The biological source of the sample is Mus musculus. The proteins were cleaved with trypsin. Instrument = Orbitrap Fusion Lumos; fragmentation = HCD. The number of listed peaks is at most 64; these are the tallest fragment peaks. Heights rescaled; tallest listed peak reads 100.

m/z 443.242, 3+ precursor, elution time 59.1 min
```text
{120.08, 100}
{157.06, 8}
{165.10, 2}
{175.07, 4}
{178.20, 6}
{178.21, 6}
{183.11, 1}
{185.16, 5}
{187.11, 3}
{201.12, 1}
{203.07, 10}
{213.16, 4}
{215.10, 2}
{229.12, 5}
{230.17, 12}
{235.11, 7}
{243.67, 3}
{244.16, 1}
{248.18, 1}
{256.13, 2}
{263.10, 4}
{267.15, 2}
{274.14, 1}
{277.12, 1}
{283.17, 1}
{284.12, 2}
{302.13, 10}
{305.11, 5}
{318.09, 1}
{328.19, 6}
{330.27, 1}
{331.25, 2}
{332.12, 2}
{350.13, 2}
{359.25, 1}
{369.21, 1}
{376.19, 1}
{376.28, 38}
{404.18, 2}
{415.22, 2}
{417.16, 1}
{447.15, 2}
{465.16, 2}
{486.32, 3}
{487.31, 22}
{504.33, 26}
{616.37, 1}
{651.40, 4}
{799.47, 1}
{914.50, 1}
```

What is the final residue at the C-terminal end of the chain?
It is lysine (K).

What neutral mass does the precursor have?
Subtract 1.00728 from the m/z and multiply the result by 3: 1326.704 Da.

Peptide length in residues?
A total of 9 residues.

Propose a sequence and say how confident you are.
SDVLDFFQK(+229.16)
Estimated probability: 99%

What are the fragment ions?
376.28 = y_1 | 504.33 = y_2 | 651.40 = y_3 | 203.07 = b_2 | 302.13 = b_3 | 415.22 = b_4 | 359.25 = y_1-NH3 | 486.32 = y_2-H2O | 487.31 = y_2-NH3 | 244.16 = y_2-NH3++ | 284.12 = b_3-H2O | 175.07 = a_2 | 274.14 = a_3 | 185.16 = internal-VL-CO | 187.11 = internal-DV-CO | 201.12 = internal-LD-CO | 213.16 = internal-VL | 215.10 = internal-DV | 229.12 = internal-LD | 235.11 = internal-DF-CO | 263.10 = internal-DF | 328.19 = internal-DVL | 376.19 = internal-LDF | 120.08 = immonium F | 230.17 = tag ion

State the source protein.
Kynurenine 3-monooxygenase (Kmo, Q91WN4), residues 251 to 259.

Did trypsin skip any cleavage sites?
No missed sites.